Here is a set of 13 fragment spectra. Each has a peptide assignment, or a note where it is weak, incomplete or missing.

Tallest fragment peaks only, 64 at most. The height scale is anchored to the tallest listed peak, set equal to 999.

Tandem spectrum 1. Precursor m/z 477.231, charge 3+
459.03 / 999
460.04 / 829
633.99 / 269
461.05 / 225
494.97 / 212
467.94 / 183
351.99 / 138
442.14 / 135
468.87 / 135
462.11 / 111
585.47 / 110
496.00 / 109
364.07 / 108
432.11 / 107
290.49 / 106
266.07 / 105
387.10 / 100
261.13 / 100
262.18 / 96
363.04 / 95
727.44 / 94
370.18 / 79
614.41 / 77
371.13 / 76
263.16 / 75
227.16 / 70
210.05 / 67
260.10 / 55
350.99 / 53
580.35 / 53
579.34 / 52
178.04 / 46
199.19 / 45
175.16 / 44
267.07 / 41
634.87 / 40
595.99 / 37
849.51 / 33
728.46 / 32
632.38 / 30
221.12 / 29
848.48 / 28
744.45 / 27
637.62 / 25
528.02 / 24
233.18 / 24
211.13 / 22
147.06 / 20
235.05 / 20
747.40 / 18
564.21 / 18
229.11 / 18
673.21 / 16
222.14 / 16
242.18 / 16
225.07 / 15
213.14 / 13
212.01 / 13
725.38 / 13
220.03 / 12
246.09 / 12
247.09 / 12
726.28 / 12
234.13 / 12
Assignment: YPDYFPE(+57.02)WKK (prob. 0.25) or YPD(+57.02)YFPEWKK (prob. 0.10) or something unlisted (prob. 0.65)
Identified fragments for the first candidate:
- 633.99: y9 2+
- 585.47: y8 2+
- 261.13: b2
- 727.44: y5-NH3
- 728.46: y5-NH3 iso1
- 744.45: y5
- 528.02: y7 2+
- 233.18: a2

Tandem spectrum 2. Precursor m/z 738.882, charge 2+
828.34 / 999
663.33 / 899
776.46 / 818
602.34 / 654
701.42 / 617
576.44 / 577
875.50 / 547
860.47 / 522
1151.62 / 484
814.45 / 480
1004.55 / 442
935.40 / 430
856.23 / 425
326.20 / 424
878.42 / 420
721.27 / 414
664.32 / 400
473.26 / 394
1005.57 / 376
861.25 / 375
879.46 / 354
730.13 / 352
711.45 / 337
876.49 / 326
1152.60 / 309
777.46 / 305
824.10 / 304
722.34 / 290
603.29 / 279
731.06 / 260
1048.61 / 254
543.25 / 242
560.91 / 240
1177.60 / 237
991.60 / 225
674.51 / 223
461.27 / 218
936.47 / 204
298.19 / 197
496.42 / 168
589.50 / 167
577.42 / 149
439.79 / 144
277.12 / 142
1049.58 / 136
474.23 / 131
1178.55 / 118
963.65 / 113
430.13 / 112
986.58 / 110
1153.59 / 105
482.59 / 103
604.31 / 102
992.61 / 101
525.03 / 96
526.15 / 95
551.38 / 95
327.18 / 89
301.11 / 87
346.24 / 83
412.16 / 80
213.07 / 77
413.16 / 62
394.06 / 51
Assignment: (+27.99)-SPIFEVLSDDAKK (prob. 0.80) or S(+27.99)PIFEVLSDDAKK (prob. 0.05)
Identified fragments for the first candidate:
- 663.33: y6
- 776.46: y7
- 602.34: b5
- 701.42: b6
- 576.44: y5 or y10 2+
- 875.50: y8
- 1151.62: y10
- 814.45: b7
- 1004.55: y9
- 326.20: b3
- 664.32: y6 iso1
- 473.26: b4
- 730.13: precursor-H2O 2+
- 876.49: y8 iso1
- 1152.60: y10 iso1
- 777.46: y7 iso1
- 603.29: b5 iso1
- 461.27: y4
- 298.19: a3
- 474.23: b4 iso1
- 986.58: y9-H2O
- 346.24: y3
- 213.07: b2

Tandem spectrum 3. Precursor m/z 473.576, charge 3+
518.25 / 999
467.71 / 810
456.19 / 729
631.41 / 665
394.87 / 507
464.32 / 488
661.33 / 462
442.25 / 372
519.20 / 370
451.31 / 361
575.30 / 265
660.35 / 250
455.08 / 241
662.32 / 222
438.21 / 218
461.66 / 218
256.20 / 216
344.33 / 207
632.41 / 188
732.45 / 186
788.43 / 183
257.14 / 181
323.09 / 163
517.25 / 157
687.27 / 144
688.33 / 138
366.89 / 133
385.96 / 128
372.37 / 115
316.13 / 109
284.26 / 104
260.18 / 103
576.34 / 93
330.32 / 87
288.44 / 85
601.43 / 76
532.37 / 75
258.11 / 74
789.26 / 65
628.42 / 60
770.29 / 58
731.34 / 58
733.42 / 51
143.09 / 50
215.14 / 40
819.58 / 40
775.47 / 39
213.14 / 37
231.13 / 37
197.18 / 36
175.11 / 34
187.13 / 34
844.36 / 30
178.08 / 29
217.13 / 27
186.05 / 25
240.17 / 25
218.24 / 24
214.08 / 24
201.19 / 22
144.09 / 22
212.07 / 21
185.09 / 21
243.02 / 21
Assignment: KEENE(+57.02)TISNVAK (prob. 0.35) or KEE(+57.02)NETISNVAK (prob. 0.30) or something unlisted (prob. 0.35)
Identified fragments for the first candidate:
- 518.25: y5
- 467.71: precursor-H2O 3+
- 631.41: y6
- 394.87: b6 2+
- 442.25: b7-H2O 2+
- 519.20: y5 iso1
- 451.31: b7 2+
- 344.33: b5 2+
- 632.41: y6 iso1
- 732.45: y7
- 788.43: b6
- 517.25: y9 2+
- 687.27: b5
- 366.89: y7 2+
- 316.13: y6 2+
- 601.43: b10 2+
- 789.26: b6 iso1
- 733.42: y7 iso1
- 240.17: b2-H2O
- 201.19: y2-NH3

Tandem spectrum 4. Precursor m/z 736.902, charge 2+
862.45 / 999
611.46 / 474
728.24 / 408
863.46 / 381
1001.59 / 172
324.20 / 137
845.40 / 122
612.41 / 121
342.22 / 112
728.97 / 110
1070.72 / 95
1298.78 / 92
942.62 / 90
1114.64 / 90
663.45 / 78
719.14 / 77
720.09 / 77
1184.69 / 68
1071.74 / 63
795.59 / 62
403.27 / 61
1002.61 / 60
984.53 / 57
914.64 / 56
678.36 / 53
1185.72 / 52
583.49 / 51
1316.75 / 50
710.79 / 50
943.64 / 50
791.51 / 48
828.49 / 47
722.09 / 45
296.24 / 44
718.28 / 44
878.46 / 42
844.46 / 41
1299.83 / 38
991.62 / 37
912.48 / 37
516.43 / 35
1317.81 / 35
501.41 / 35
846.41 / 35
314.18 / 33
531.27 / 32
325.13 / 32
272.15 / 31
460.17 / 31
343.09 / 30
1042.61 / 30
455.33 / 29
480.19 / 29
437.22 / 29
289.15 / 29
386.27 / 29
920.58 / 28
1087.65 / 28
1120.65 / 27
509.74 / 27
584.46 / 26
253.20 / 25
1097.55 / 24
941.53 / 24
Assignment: (+27.99)-ISLLRPSFQNNR (prob. 0.65) or IS(+27.99)LLRPSFQNNR (prob. 0.20) or something unlisted (prob. 0.15)
Identified fragments for the first candidate:
- 862.45: y7
- 611.46: b5
- 728.24: precursor-H2O 2+
- 863.46: y7 iso1
- 1001.59: y8-NH3
- 324.20: b3-H2O
- 845.40: y7-NH3
- 612.41: b5 iso1
- 342.22: b3
- 1070.72: b9
- 1298.78: b11
- 942.62: b8
- 1114.64: y9-NH3
- 1184.69: b10
- 1071.74: b9 iso1
- 795.59: b7
- 403.27: y3
- 1002.61: y8-NH3 iso1
- 914.64: a8
- 678.36: y5
- 1185.72: b10 iso1
- 583.49: a5
- 943.64: b8 iso1
- 844.46: y7-H2O
- 1299.83: b11 iso1
- 846.41: y7-NH3 iso1
- 314.18: a3
- 531.27: y4
- 272.15: y2-NH3
- 455.33: b4
- 289.15: y2
- 386.27: y3-NH3

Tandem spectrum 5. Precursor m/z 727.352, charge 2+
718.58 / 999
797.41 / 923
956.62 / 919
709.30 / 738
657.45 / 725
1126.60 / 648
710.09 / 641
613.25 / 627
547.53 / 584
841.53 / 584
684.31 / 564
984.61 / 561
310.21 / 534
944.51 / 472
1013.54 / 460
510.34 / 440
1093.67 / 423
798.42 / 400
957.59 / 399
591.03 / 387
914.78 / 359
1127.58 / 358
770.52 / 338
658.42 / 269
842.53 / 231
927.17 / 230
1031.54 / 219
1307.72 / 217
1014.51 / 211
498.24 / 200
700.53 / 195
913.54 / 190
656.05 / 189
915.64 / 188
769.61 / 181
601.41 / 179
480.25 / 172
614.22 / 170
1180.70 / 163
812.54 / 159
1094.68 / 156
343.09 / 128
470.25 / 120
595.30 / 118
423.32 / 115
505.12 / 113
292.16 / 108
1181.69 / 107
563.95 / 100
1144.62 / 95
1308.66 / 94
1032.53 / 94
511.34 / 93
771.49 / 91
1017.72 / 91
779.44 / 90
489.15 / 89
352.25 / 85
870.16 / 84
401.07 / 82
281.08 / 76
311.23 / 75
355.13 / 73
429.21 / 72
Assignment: (+27.99)-SGTSHDAIFSIYK (prob. 0.65) or S(+27.99)GTSHDAIFSIYK (prob. 0.15) or SGT(+27.99)SHDAIFSIYK (prob. 0.10)
Identified fragments for the first candidate:
- 718.58: precursor-H2O 2+
- 797.41: b8
- 956.62: y8
- 657.45: y5
- 1126.60: b11-H2O
- 613.25: b6
- 547.53: y9 2+
- 841.53: y7
- 684.31: b7
- 310.21: y2
- 944.51: b9
- 1013.54: b10-H2O
- 510.34: y4
- 1093.67: y9
- 798.42: b8 iso1
- 957.59: y8 iso1
- 591.03: y10 2+
- 1127.58: b11-H2O iso1
- 770.52: y6
- 658.42: y5 iso1
- 842.53: y7 iso1
- 1031.54: b10
- 1307.72: b12
- 1014.51: b10-H2O iso1
- 498.24: b5
- 480.25: b5-H2O
- 614.22: b6 iso1
- 1180.70: y10
- 1094.68: y9 iso1
- 470.25: a5
- 595.30: b6-H2O
- 423.32: y3
- 292.16: y2-H2O
- 1181.69: y10 iso1
- 1144.62: b11
- 1308.66: b12 iso1
- 1032.53: b10 iso1
- 511.34: y4 iso1
- 771.49: y6 iso1
- 779.44: b8-H2O

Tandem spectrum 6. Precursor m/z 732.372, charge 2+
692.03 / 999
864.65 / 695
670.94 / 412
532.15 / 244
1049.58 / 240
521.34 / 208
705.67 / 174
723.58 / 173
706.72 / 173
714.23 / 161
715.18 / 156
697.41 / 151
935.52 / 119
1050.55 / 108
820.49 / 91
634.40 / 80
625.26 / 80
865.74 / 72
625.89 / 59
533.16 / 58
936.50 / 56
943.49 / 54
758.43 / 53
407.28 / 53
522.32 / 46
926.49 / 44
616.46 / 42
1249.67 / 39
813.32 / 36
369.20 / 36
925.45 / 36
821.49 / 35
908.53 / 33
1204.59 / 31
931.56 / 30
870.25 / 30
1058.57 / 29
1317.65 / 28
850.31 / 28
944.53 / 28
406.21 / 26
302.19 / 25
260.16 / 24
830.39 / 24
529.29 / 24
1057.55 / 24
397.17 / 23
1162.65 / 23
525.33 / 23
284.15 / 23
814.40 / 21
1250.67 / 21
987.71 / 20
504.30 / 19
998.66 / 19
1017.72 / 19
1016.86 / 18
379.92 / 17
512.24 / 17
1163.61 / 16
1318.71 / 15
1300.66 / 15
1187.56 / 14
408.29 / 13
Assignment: VDSLNDE(+57.02)INFLK (prob. 0.70) or something unlisted (prob. 0.30)
Identified fragments:
- 1049.58: y8
- 521.34: y4
- 723.58: precursor-H2O 2+
- 935.52: y7
- 1050.55: y8 iso1
- 820.49: y6
- 634.40: y5
- 625.26: y10 2+
- 936.50: y7 iso1
- 943.49: b8
- 407.28: y3
- 522.32: y4 iso1
- 926.49: b8-NH3
- 1249.67: y10
- 813.32: b7-NH3
- 925.45: b8-H2O
- 821.49: y6 iso1
- 1204.59: b10
- 1317.65: b11
- 944.53: b8 iso1
- 302.19: b3
- 260.16: y2
- 830.39: b7
- 529.29: b5
- 1057.55: b9
- 397.17: b4-H2O
- 1162.65: y9
- 525.33: y8 2+
- 284.15: b3-H2O
- 814.40: b7-NH3 iso1
- 1250.67: y10 iso1
- 504.30: y4-NH3
- 512.24: b5-NH3
- 1163.61: y9 iso1
- 1318.71: b11 iso1
- 1300.66: b11-NH3
- 1187.56: b10-NH3
- 408.29: y3 iso1

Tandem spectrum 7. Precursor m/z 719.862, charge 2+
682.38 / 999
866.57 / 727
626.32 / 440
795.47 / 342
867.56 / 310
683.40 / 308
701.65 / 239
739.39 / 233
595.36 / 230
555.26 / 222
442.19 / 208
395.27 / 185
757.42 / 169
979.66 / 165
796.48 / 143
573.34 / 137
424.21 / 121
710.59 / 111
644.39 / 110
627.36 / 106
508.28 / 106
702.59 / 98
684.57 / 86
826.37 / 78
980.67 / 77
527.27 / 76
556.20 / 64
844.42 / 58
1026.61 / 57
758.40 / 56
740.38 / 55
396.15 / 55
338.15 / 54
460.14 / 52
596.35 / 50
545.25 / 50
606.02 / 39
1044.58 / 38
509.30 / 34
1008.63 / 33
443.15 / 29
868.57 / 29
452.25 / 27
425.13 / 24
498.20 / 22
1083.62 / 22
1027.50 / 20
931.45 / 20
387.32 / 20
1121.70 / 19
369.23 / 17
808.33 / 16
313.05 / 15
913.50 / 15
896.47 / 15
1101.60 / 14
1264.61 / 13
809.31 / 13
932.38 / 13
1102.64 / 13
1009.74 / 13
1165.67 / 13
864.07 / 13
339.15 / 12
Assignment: EGSE(+57.02)IAISSLGYR (prob. 0.70) or something unlisted (prob. 0.30)
Identified fragments:
- 682.38: y6
- 866.57: y8
- 626.32: b6-H2O
- 795.47: y7
- 867.56: y8 iso1
- 683.40: y6 iso1
- 739.39: b7-H2O
- 595.36: y5
- 555.26: b5-H2O
- 442.19: b4-H2O
- 395.27: y3
- 757.42: b7
- 979.66: y9
- 796.48: y7 iso1
- 573.34: b5
- 644.39: b6
- 627.36: b6-H2O iso1
- 508.28: y4
- 826.37: b8-H2O
- 980.67: y9 iso1
- 556.20: b5-H2O iso1
- 844.42: b8
- 1026.61: b10-H2O
- 758.40: b7 iso1
- 740.38: b7-H2O iso1
- 396.15: y3 iso1
- 338.15: y2
- 460.14: b4
- 596.35: y5 iso1
- 545.25: a5
- 1044.58: b10
- 509.30: y4 iso1
- 1083.62: b11-H2O
- 1027.50: b10-H2O iso1
- 931.45: b9
- 913.50: b9-H2O
- 1101.60: b11
- 1264.61: b12
- 932.38: b9 iso1

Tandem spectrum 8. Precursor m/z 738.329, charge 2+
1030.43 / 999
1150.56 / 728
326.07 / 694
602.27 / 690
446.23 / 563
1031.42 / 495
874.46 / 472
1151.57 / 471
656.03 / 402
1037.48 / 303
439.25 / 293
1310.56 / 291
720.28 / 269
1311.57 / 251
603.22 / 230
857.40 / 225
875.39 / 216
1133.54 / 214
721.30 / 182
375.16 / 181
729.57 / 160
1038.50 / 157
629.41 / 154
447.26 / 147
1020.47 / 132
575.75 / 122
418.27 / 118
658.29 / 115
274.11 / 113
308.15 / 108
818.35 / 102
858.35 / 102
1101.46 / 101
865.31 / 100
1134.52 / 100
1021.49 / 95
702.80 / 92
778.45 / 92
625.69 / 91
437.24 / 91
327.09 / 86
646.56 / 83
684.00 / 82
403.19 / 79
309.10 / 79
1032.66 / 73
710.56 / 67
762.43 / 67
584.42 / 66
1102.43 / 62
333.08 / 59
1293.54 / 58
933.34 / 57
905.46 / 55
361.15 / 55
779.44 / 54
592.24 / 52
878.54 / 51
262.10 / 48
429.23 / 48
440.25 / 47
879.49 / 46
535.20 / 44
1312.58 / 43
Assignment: LFNAPDSEYLC(+57.02)F (prob. 0.99)
Bond coverage: 8 of 11
Identified fragments:
- 1030.43: y8
- 1150.56: b10
- 326.07: y2
- 602.27: y4
- 446.23: b4
- 1031.42: y8 iso1
- 874.46: b8
- 1151.57: b10 iso1
- 1037.48: b9
- 439.25: y3
- 1310.56: b11
- 1311.57: b11 iso1
- 603.22: y4 iso1
- 857.40: b8-NH3
- 875.39: b8 iso1
- 1133.54: b10-NH3
- 375.16: b3
- 729.57: precursor-H2O 2+
- 1038.50: b9 iso1
- 447.26: b4 iso1
- 1020.47: b9-NH3
- 418.27: a4
- 658.29: b6
- 308.15: y2-H2O
- 818.35: y6
- 858.35: b8-NH3 iso1
- 1101.46: y9
- 1134.52: b10-NH3 iso1
- 1021.49: b9-NH3 iso1
- 1102.43: y9 iso1
- 1293.54: b11-NH3
- 933.34: y7
- 429.23: b4-NH3
- 440.25: y3 iso1

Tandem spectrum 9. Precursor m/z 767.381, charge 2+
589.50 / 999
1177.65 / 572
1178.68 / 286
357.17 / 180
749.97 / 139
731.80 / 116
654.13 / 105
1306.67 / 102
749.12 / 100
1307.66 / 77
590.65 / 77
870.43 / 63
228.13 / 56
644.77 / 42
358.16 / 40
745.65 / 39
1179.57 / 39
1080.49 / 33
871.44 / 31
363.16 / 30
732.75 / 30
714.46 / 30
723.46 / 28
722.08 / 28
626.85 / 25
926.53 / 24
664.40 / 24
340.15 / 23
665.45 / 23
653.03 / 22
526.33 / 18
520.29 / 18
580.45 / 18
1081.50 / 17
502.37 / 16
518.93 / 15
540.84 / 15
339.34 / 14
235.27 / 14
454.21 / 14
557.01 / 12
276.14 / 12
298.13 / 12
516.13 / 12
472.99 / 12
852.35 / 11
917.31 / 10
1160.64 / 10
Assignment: NIEPPLT(+27.99)SQYSTR (prob. 0.55) or NIEPPLTS(+27.99)QYSTR (prob. 0.35) or something unlisted (prob. 0.10)
Identified fragments for the first candidate:
- 589.50: y10 2+
- 1177.65: y10
- 1178.68: y10 iso1
- 357.17: b3
- 654.13: y11 2+ or y5
- 1306.67: y11
- 1307.66: y11 iso1
- 870.43: y7
- 228.13: b2
- 644.77: y11-H2O 2+
- 358.16: b3 iso1
- 1080.49: y9
- 871.44: y7 iso1
- 363.16: y3
- 723.46: y6-H2O
- 664.40: b6
- 340.15: b3-NH3
- 1081.50: y9 iso1
- 454.21: b4
- 276.14: y2

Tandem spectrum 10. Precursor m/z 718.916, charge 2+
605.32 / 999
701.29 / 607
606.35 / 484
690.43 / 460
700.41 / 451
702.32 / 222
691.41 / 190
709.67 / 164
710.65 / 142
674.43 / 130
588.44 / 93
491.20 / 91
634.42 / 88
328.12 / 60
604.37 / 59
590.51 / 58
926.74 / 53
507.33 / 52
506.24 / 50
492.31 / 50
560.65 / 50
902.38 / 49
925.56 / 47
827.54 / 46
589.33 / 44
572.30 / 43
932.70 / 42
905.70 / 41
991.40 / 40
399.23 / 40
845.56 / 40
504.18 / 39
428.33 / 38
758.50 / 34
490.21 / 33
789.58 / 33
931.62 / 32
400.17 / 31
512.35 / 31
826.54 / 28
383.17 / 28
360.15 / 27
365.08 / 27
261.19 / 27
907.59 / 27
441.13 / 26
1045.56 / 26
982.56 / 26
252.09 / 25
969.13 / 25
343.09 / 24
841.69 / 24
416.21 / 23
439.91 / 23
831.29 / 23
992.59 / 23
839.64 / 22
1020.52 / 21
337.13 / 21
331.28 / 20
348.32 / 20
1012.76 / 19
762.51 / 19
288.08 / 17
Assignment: none found

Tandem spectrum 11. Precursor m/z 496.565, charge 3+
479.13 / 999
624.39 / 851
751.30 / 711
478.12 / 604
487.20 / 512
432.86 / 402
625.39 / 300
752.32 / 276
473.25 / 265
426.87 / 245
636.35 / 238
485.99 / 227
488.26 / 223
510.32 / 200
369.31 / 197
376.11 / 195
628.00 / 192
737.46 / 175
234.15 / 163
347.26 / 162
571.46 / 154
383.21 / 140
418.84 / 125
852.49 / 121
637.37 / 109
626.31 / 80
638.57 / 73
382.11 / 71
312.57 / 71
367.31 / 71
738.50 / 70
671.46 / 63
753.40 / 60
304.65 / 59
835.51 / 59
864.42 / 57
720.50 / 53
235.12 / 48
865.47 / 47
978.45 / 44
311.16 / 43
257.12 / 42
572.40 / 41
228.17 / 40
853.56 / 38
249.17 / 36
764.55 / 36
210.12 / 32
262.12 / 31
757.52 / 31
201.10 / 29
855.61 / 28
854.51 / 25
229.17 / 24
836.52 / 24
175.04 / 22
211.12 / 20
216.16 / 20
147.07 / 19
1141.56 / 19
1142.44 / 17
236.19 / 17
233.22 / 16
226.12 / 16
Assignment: HYN(+0.98)GYDINYISK (prob. 0.95)
Bond coverage: 8 of 11
Identified fragments:
- 624.39: y5
- 751.30: b6
- 432.86: b7 2+
- 625.39: y5 iso1
- 752.32: b6 iso1
- 473.25: b4
- 426.87: y7 2+
- 636.35: b5
- 510.32: y4
- 369.31: y6 2+
- 376.11: b6 2+
- 628.00: b10 2+
- 737.46: y6
- 234.15: y2
- 347.26: y3
- 571.46: b9 2+
- 852.49: y7
- 637.37: b5 iso1
- 367.31: b6-H2O 2+
- 738.50: y6 iso1
- 671.46: b11 2+
- 864.42: b7
- 978.45: b8
- 853.56: y7 iso1
- 147.07: y1
- 1141.56: b9

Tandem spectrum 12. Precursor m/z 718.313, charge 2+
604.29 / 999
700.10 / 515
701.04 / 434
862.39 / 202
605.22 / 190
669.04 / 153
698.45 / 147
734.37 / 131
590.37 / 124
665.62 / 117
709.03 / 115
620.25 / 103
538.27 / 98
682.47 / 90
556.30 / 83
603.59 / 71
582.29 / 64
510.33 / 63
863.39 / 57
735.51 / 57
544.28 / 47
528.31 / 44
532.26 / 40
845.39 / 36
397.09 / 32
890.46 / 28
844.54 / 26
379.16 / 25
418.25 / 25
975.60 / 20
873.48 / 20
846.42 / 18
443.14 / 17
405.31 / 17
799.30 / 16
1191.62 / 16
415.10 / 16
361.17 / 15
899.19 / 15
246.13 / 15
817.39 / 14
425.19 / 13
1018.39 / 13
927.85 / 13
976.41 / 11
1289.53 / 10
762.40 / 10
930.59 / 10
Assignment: (+27.99)-EDSTIQDSNGDVK (prob. 0.50) or EDS(+27.99)TIQDSNGDVK (prob. 0.20) or EDST(+27.99)IQDSNGDVK (prob. 0.20)
Identified fragments for the first candidate:
- 862.39: y8
- 734.37: y7
- 709.03: precursor-H2O 2+
- 556.30: b5-H2O
- 582.29: y11 2+
- 863.39: y8 iso1
- 735.51: y7 iso1
- 532.26: y5
- 845.39: y8-NH3
- 844.54: y8-H2O
- 418.25: y4
- 975.60: y9
- 846.42: y8-NH3 iso1
- 361.17: y3
- 1018.39: b9
- 976.41: y9 iso1
- 1289.53: b12

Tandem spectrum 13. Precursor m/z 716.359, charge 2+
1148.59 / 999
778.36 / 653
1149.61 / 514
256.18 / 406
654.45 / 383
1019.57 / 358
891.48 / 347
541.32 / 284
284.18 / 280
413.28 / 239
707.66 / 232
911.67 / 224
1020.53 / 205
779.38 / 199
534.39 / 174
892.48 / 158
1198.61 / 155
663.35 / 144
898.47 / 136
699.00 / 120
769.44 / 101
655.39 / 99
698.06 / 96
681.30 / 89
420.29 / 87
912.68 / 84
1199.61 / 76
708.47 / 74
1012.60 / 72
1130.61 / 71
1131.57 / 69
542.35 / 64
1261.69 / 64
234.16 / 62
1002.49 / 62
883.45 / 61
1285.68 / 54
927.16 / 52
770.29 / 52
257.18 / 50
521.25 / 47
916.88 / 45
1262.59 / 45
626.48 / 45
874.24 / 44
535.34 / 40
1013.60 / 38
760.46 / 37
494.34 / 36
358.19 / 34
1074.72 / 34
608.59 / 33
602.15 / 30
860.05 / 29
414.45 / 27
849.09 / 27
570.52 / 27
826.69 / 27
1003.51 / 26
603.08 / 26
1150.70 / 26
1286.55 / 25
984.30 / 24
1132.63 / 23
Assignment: (+57.02)-ILEQIDENWSK (prob. 0.90)
Bond coverage: 10 of 10
Identified fragments:
- 1148.59: y9
- 778.36: y6
- 1149.61: y9 iso1
- 256.18: a2
- 654.45: b5
- 1019.57: y8
- 891.48: y7
- 541.32: b4
- 284.18: b2
- 413.28: b3
- 707.66: precursor-H2O 2+
- 1020.53: y8 iso1
- 779.38: y6 iso1
- 534.39: y4
- 892.48: y7 iso1
- 1198.61: b9
- 663.35: y5
- 898.47: b7
- 769.44: b6
- 655.39: b5 iso1
- 420.29: y3
- 1199.61: b9 iso1
- 1012.60: b8
- 1130.61: y9-H2O
- 542.35: b4 iso1
- 1261.69: y10
- 234.16: y2
- 1002.49: y8-NH3
- 1285.68: b10
- 770.29: b6 iso1
- 1262.59: y10 iso1
- 626.48: a5
- 535.34: y4 iso1
- 1013.60: b8 iso1
- 760.46: y6-H2O
- 414.45: b3 iso1
- 1003.51: y8-NH3 iso1
- 1286.55: b10 iso1

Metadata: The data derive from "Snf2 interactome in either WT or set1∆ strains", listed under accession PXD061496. The biological material was derived from Saccharomyces cerevisiae. The proteins underwent trypsin digestion. Measured on Orbitrap Fusion. MS2 resolution: low (0.5 m/z tolerance).